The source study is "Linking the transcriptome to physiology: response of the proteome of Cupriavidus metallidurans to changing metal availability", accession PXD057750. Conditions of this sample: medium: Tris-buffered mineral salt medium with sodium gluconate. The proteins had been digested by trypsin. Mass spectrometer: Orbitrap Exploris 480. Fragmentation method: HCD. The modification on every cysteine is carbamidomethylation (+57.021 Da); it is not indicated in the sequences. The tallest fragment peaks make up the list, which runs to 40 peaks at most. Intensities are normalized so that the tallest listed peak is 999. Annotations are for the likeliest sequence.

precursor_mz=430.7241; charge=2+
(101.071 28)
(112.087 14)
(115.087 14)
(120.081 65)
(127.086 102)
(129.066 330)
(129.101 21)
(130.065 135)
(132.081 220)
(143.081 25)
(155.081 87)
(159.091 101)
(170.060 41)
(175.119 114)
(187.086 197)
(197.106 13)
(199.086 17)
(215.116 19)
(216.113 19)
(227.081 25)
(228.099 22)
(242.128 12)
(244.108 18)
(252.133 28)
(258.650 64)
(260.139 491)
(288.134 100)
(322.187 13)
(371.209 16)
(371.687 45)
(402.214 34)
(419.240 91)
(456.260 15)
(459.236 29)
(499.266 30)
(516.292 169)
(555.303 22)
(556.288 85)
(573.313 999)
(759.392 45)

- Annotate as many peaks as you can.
  175.119 y1 +R, 322.187 y2 +F, 419.240 y3 +P, 516.292 y4 +P, 258.650 y4 2+, 573.313 y5 +G, 759.392 y6 +W, 288.134 b2 +TW, 402.214 y3-NH3, 499.266 y4-NH3, 556.288 y5-NH3, 371.687 y6-NH3 2+, 260.139 a2, 127.086 int(GP-CO), 155.081 int(GP), 216.113 int(WG-CO), 244.108 int(WG), 252.133 int(GPP), 112.087 imm(R-NH3), 120.081 imm(F), 159.091 imm(W)

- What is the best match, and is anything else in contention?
    TWGPPFR, probability 0.99

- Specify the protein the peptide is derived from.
  L-carnitine dehydratase/bile acid-inducible protein F (Rmet_5895, Q1LAS2), residues 50 to 56.

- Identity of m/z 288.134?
  The peak at m/z 288.134 belongs to b2, i.e. the first 2 residues (TW), charge 1+.

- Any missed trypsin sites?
  Missed cleavages: none.